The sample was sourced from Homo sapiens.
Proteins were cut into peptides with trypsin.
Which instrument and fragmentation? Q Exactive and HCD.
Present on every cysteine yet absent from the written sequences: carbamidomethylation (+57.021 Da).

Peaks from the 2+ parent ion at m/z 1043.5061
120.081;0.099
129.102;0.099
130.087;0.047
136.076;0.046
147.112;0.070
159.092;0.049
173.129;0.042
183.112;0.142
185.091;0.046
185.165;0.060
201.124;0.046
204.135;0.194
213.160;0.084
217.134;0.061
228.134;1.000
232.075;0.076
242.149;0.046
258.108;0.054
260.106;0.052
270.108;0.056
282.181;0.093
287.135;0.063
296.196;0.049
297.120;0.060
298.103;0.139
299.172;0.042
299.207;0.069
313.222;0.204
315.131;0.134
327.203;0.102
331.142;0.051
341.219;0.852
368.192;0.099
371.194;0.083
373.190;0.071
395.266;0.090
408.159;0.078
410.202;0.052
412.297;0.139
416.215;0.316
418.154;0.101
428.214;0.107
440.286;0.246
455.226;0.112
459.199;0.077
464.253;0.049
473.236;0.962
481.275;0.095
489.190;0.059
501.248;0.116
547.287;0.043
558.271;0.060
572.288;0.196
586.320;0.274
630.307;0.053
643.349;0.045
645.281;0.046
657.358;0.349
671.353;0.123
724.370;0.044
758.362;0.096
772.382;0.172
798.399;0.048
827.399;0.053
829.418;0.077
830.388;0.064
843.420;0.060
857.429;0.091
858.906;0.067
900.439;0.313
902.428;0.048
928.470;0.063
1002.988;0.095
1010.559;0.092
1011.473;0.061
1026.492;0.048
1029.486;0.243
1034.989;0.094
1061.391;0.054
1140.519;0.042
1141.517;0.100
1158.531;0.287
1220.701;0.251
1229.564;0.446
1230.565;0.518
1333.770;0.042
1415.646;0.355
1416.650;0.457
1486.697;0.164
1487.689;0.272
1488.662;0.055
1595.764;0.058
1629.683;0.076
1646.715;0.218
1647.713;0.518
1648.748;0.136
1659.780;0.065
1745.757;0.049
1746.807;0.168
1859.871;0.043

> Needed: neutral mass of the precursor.
Applying (m/z − 1.00728) × 2 yields 2084.998 Da.

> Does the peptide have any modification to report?
None.

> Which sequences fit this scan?
GAVLVCAWAEEGADALGPDGK (99%)

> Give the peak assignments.
y1-H2O+ 129.102, y1-NH3+ 130.087, y1+ 147.112, imm W 159.092, int(VL-CO) 185.165, y2+ 204.135, int(VL) 213.160, b3+ 228.134, int(CA) 232.075, int(ALG) 242.149, int(EGA) 258.108, int(VC) 260.106, int(GPD) 270.108, a4+ 313.222, int(GADA) 315.131, int(VCA) 331.142, b4+ 341.219, int(ADAL) 371.194, int(LVC) 373.190, y4+ 416.215, int(CAW) 418.154, b5+ 440.286, y5-H2O+ 455.226, y5+ 473.236, int(CAWA) 489.190, y6+ 586.320, y7+ 657.358, b7+ 671.353, y8+ 772.382, y9+ 843.420, b8+ 857.429, y10+ 900.439, b9+ 928.470, y11-H2O+ 1011.473, y11+ 1029.486, p-NH3++ 1034.989, y12-H2O+ 1140.519, y12+ 1158.531, y13+ 1229.564, y13+ 13C 1230.565, y14+ 1415.646, y14+ 13C 1416.650, y15+ 1486.697, y15+ 13C 1487.689, b16-H2O+ 1595.764, y16-NH3+ 1629.683, y16+ 1646.715

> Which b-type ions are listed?
b3, b4, b5, b7, b8 and b9.